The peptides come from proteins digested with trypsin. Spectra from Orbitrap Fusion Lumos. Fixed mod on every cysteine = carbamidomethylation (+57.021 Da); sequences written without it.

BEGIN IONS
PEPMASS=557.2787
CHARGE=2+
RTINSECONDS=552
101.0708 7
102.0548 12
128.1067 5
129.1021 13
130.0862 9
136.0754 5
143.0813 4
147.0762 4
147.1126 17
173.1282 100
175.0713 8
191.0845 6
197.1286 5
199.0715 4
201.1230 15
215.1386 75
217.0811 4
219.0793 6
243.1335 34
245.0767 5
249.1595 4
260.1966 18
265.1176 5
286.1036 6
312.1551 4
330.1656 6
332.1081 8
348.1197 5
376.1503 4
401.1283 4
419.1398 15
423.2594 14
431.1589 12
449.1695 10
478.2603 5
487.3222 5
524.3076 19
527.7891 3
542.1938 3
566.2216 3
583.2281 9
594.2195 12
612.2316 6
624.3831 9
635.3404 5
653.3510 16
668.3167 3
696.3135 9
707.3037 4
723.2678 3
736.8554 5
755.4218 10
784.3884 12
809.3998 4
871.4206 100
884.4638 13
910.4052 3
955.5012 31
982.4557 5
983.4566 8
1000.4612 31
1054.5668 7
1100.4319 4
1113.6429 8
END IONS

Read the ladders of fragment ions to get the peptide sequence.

Neutral mass 1112.543 Da (precursor m/z 557.2787, 2+).

Series: y; read from: C-terminus; start: water plus a proton (19.018):
y1 147.1126: +128.0948 = K
y2 260.1966: +113.0840 = L/I
y3 423.2594: +163.0628 = Y
y4 524.3076: +101.0482 = T
y5 653.3510: +129.0434 = E
y6 784.3884: +131.0374 = M
y7 871.4206: +87.0322 = S
y8 1000.4612: +129.0406 = E
Between the last y ion and the whole peptide (MH+): 113.09 = L/I

b ions: N-terminus first, starting mass one proton (1.007):
b2 243.1335: +242.1262 = a mass that would fit E + L/I, or K + N
b3 330.1656: +87.0321 = S

Record: peptide LESMETYLK, matched; mass 1112.542 Da, calculated. The mass differences alone cannot distinguish L from I.

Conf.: 99%
Peak labels: imm E = 102.0548, y(1)-H2O = 129.1021, y(1)-NH3 = 130.0862, imm Y = 136.0754, y(1) = 147.1126, internal SM-CO = 191.0845, internal ES-H2O = 199.0715, a(2) = 215.1386, internal ES = 217.0811, internal SM = 219.0793, b(2) = 243.1335, y(2) = 260.1966, internal TY = 265.1176, b(3)-H2O = 312.1551, b(3) = 330.1656, internal ESM = 348.1197, y(3) = 423.2594, internal SMET = 449.1695, y(4) = 524.3076, y(5)-H2O = 635.3404, y(5) = 653.3510, y(6) = 784.3884, y(7) = 871.4206, y(8)-H2O = 982.4557, y(8) = 1000.4612